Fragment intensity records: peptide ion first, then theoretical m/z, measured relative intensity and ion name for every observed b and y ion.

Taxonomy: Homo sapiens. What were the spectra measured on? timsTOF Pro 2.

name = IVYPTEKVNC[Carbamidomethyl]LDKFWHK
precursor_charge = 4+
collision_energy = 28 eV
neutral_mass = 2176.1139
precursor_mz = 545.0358
m/e        RA         label
284.172    66         y2+
430.724    73         y6++
470.251    68         y3+
617.319    93         y4+
624.303    53         y9++
673.837    70         y10++
737.885    55         y11++
745.414    21         y5+
852.930    56         y13++
854.442    43         b14++
860.441    7          y6+
901.456    100        y14++
973.525    54         y7+
END

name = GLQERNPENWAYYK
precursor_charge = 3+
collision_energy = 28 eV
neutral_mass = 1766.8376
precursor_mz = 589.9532
m/e        RA         label
398.209    40         b7++
428.214    12         b4+
462.730    70         b8++
473.239    52         y3+
535.751    69         y8++
544.277    52         y4+
584.315    35         b5+
612.791    59         b10++
670.823    74         y10++
698.358    36         b6+
730.356    53         y5+
735.344    64         y11++
799.373    100        y12++
844.399    58         y6+
924.453    26         b8+
973.441    34         y7+
1038.496   23         b9+
END

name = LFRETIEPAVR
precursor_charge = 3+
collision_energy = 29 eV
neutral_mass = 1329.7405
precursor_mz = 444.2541
m/e        RA         label
221.642    59         y4++
274.187    76         y2+
345.224    46         y3+
442.277    88         y4+
546.303    43         b4+
571.320    64         y5+
578.822    74         b10++
609.336    60         y10++
647.351    100        b5+
684.404    45         y6+
760.435    46         b6+
889.478    55         b7+
914.494    41         y8+
END

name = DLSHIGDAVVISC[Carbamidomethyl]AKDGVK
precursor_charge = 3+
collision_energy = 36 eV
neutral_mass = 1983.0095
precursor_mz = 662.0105
m/e        RA         label
303.203    35         y3+
389.200    51         y7++
405.193    51         b8++
432.716    12         y8++
453.209    27         b4+
454.727    38         b9++
489.258    43         y9++
538.792    35         y10++
546.325    16         y5+
566.293    27         b5+
588.326    45         y11++
617.362    36         y6+
623.315    33         b6+
681.358    18         y13++
709.869    23         y14++
738.342    20         b7+
766.411    33         y15++
777.392    60         y7+
809.379    38         b8+
834.941    40         y16++
841.414    20         b16++
864.424    48         y8+
869.925    47         b17++
908.447    62         b9+
919.459    40         b18++
977.508    100        y9+
1007.516   32         b10+
1076.577   35         y10+
1120.600   14         b11+
END

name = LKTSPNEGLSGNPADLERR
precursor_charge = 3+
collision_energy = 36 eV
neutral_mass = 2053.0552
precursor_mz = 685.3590
m/e        RA         label
242.186    31         b2+
331.220    27         y2+
343.234    40         b3+
430.266    25         b4+
514.268    38         y9++
573.347    42         y4+
614.326    55         y11++
642.836    18         y12++
648.333    60         b13++
764.379    41         y14++
770.404    17         b7+
812.906    37         y15++
856.422    49         y16++
856.464    34         y7+
906.945    100        y17++
970.993    37         y18++
END

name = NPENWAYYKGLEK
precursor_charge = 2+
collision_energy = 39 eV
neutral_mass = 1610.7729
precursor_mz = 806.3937
m/e        RA         label
276.155    35         y2+
341.146    84         b3+
389.239    55         y3+
446.261    52         y4+
455.188    66         b4+
574.356    100        y5+
641.268    31         b5+
712.305    51         b6+
737.419    66         y6+
875.368    83         b7+
900.483    84         y7+
971.520    43         y8+
1038.432   67         b8+
1157.599   98         y9+
1223.548   58         b10+
1271.642   12         y10+
1336.632   88         b11+
1400.684   56         y11+
1465.675   95         b12+
END

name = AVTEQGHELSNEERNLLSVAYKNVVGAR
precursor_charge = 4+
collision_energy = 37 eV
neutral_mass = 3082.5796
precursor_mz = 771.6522
m/e        RA         label
303.178    54         y3+
372.230    93         y7++
402.246    16         y4+
426.696    55         b8++
453.761    100        y8++
489.280    19         y9++
501.314    51         y5+
529.262    30         b5+
615.357    85         y6+
723.342    7          b7+
743.452    7          y7+
852.385    51         b8+
906.516    51         y8+
960.974    53         b17++
977.553    32         y9+
1004.490   100        b18++
1054.024   55         b19++
1089.543   35         b20++
1171.075   51         b21++
1235.122   65         b22++
END

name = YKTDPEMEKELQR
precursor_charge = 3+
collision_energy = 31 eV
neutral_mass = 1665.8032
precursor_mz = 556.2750
m/e        RA         label
292.166    59         b2+
303.178    44         y2+
393.213    18         b3+
416.262    42         y3+
467.245    42         y7++
508.240    74         b4+
545.304    100        y4+
580.292    96         y9++
605.293    56         b5+
637.806    72         y10++
673.399    36         y5+
688.330    74         y11++
734.336    24         b6+
752.377    65         y12++
802.442    37         y6+
865.376    44         b7+
933.482    28         y7+
994.419    21         b8+
1062.525   25         y8+
1159.578   15         y9+
1274.604   23         y10+
END

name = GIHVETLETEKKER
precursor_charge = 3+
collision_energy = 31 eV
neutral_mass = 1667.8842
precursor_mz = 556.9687
m/e        RA         label
308.172    49         b3+
395.725    35         y6++
407.240    46         b4+
432.257    51         y3+
460.246    53         y7++
516.788    50         y8++
536.283    42         b5+
560.352    42         y4+
567.312    100        y9++
631.833    91         y10++
637.330    40         b6+
681.367    55         y11++
689.394    32         y5+
749.897    60         y12++
750.414    62         b7+
790.442    22         y6+
879.457    26         b8+
919.484    43         y7+
980.505    45         b9+
1032.568   73         y8+
1109.547   43         b10+
1262.659   12         y10+
END

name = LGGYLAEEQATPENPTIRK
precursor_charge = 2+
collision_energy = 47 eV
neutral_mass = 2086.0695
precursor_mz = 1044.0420
m/e        RA         label
728.441    94         y6+
833.404    34         b8+
961.463    100        b9+
1032.500   22         b10+
1055.584   43         y9+
1583.802   46         y14+
END

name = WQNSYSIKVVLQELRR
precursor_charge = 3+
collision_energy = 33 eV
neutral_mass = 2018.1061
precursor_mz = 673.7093
m/e        RA         label
315.145    56         b2+
516.220    100        b4+
570.864    42         y9++
627.406    54         y10++
670.922    67         y11++
701.405    50         y5+
752.454    39         y12++
795.970    68         y13++
844.954    7          b14++
852.991    90         y14++
913.558    70         y7+
917.021    40         y15++
923.005    54         b15++
1140.721   29         y9+
END

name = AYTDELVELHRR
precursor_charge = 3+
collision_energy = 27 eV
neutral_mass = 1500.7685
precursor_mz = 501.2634
m/e        RA         label
405.241    55         y6++
461.783    83         y7++
526.304    48         y8++
581.363    67         y4+
583.817    65         y9++
634.341    100        y10++
715.873    98         y11++
809.474    48         y6+
END

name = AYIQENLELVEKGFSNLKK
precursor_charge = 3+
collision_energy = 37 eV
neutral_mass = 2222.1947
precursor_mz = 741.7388
m/e        RA         label
235.108    54         b2+
275.208    48         y2+
348.192    36         b3+
476.250    30         b4+
502.335    9          y4+
575.335    44         y10++
589.367    19         y5+
605.293    24         b5+
736.435    30         y6+
752.940    35         y13++
793.457    8          y7+
809.962    34         y14++
832.420    30         b7+
874.483    61         y15++
918.462    12         b16++
921.552    23         y8+
938.512    100        y16++
961.463    38         b8+
975.004    33         b17++
995.054    48         y17++
1050.594   25         y9+
1074.547   29         b9+
1149.663   4          y10+
1173.615   4          b10+
1262.747   37         y11+
1391.789   23         y12+
END

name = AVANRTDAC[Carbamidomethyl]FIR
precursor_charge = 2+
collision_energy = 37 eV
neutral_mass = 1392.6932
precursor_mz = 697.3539
m/e        RA         label
435.271    100        y3+
595.302    46         y4+
666.339    50         y5+
728.369    65         b7+
781.366    65         y6+
882.414    68         y7+
959.436    76         b9+
1106.505   36         b10+
1219.589   69         b11+
END